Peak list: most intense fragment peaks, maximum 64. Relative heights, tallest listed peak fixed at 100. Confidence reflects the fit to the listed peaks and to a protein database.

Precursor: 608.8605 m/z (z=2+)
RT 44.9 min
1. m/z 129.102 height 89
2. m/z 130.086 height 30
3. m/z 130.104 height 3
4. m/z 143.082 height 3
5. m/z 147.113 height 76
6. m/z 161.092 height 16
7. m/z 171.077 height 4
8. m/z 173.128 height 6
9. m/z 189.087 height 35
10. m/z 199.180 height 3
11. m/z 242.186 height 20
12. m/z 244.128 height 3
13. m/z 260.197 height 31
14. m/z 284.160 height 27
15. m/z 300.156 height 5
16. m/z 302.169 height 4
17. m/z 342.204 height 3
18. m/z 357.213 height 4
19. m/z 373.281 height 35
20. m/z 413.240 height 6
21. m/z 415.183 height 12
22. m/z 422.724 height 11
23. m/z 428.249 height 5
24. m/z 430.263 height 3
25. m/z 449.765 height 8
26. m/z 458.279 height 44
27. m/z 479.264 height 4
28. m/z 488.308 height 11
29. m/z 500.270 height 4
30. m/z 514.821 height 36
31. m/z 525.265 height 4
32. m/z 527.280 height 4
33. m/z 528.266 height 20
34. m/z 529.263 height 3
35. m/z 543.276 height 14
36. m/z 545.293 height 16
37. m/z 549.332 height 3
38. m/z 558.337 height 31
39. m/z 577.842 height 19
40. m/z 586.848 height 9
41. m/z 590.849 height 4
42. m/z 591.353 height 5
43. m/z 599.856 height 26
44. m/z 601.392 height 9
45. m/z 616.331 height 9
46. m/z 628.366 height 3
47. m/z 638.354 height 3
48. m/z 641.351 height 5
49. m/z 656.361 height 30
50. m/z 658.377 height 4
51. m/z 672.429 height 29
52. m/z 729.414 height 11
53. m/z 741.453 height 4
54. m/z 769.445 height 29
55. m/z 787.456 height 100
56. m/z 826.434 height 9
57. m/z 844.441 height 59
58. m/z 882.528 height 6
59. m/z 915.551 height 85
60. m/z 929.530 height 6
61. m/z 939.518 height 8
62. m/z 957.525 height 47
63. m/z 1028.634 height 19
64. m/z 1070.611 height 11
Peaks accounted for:
mz,ion
147.113,y_1 +K
260.197,y_2 +I
373.281,y_3 +L
488.308,y_4 +D
601.392,y_5 +L
672.429,y_6 +A
787.456,y_7 +D
915.551,y_8 +K
458.279,y_8 2+
1028.634,y_9 +I
514.821,y_9 2+
558.337,y_10 2+ +S
189.087,b_2 +TS
302.169,b_3 +I
430.263,b_4 +K
545.293,b_5 +D
616.331,b_6 +A
729.414,b_7 +L
844.441,b_8 +D
422.724,b_8 2+
957.525,b_9 +L
479.264,b_9 2+
1070.611,b_10 +I
129.102,y_1-H2O
130.086,y_1-NH3
242.186,y_2-H2O
769.445,y_7-H2O
449.765,y_8-NH3 2+
549.332,y_10-H2O 2+
171.077,b_2-H2O
284.160,b_3-H2O
413.240,b_4-NH3
527.280,b_5-H2O
528.266,b_5-NH3
300.156,b_6-NH3 2+
826.434,b_8-H2O
939.518,b_9-H2O
161.092,a_2
929.530,a_9
599.856,parent-H2O 2+
244.128,int. KD
342.204,int. LDL
357.213,int. IKD
415.183,int. DALD
428.249,int. IKDA
Possible sequences:
- TSIKDALDLIK - confident
Mods: none
Calculated monoisotopic mass: 1215.7075 Da
Matched intensity: 89%
Bonds covered: 10 of 10
Observed mass: 1215.706 Da

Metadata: Fragmentation method: HCD. These are synthetic peptides, not a digest.